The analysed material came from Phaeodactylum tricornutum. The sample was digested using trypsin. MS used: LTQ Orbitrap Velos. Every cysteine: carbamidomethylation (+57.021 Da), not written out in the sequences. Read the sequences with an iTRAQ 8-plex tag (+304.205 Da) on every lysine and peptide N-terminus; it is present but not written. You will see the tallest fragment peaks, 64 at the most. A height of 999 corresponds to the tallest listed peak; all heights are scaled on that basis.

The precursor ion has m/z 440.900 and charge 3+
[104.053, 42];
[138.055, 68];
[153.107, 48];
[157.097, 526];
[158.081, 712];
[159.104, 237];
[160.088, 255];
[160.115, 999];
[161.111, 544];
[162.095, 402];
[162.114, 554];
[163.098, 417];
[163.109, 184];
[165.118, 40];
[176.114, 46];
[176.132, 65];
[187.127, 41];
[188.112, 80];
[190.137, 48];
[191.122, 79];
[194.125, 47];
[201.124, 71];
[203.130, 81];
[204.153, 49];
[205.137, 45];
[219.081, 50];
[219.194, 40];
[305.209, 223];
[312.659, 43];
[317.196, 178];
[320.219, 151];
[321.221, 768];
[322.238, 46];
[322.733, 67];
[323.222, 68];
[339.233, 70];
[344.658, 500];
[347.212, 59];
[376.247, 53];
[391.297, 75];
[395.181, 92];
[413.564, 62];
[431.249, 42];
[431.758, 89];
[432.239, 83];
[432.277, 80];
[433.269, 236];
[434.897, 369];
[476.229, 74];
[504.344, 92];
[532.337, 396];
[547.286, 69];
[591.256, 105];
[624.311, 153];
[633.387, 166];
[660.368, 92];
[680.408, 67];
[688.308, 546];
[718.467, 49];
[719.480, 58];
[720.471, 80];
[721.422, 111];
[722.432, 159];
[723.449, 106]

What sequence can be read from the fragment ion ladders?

Charge 3+ and m/z 440.900 put the neutral mass of the precursor at 1319.678 Da.

In the y series, reading runs from the C-terminus and begins at water plus a proton (19.018):
y ion 476.229: +457.211 = a gap, left open
y ion 591.256: +115.027 = D
y ion 688.308: +97.052 = P
From the last y ion to the whole peptide (MH+): 632.38 = a gap, left open

b ladder (N-terminus first), start = proton (1.007):
b1 376.247: +375.240 = A with the terminal +304.21
b2 433.269: +57.022 = G
b3 532.337: +99.068 = V
b4 633.387: +101.050 = T

So far the sequence reads AGVTPD(457.211 Da), with masses in place of the unread parts.

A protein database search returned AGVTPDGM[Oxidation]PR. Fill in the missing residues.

457.211 Da is GM[Oxidation]PR, whose residues add up to 457.211.
Calculated mass 1319.681 Da; observed 1319.678 Da.

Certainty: very strong
Identified fragments: 476.23 -> y4; 591.26 -> y5; 688.31 -> y6; 344.66 -> y6^2; 395.18 -> y7^2; 376.25 -> b1; 433.27 -> b2; 532.34 -> b3; 633.39 -> b4; 624.31 -> y6-CH4SO; 312.66 -> y6-CH4SO^2; 504.34 -> a3; 434.90 -> parent-H2O^3; 104.05 -> imm. M